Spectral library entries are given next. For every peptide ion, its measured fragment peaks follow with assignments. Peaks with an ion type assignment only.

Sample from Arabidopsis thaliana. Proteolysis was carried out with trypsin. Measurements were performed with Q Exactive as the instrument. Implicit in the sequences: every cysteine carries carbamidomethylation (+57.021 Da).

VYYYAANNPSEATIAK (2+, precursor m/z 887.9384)
426.2096 (38) <b3>;
432.2830 (10) <y4>;
503.3252 (12) <y5>;
719.4047 (6) <y7>;
816.4507 (94) <y8>;
930.5046 (33) <y9>;
1027.5099 (8) <y10-NH3>;
1044.5348 (51) <y10>;
1115.5641 (59) <y11>;
1186.6075 (100) <y12>;
1349.6671 (71) <y13>
P(correct): 0.99